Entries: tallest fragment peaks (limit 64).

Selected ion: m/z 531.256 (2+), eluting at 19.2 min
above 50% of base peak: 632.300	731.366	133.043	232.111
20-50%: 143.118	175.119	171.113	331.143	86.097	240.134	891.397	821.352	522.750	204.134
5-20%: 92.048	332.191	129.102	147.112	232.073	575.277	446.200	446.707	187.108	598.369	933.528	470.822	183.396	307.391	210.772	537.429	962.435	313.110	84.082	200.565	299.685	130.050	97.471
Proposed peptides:
#1 VAC[Carbamidomethyl]VGENGAGK (confident)
Formula: C42H72N14O16S
Calculated monoisotopic mass: 1060.4971 Da
Intensity explained: 60%
Bond coverage: 8 of 10
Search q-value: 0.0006
Labelled peaks: 147.112: y1 +K, 204.134: y2 +G, 332.191: y4 +GA, 575.277: y6 +EN, 632.300: y7 +G, 731.366: y8 +V, 891.397: y9 +C[Carbamidomethyl], 446.200: y9++, 962.435: y10 +A, 171.113: b2 +VA, 331.143: b3 +C[Carbamidomethyl], 129.102: y1-H2O, 187.108: y2-NH3, 143.118: a2, 232.073: int AC[Carbamidomethyl], 84.082: imm(K-NH3), 133.043: imm(C(cam))

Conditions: The sample: organism: bacterioplankton community (unclassified bacteria); material: seawater, 0.2-3 µm filter fraction (free-living bacteria); setting: coastal North Sea, 1 m depth, spring phytoplankton bloom; time: sampling day 7; time of day: 9 pm (late); fraction: gel slice 20. The protease here was trypsin. Instrument = Q Exactive; fragmentation = HCD.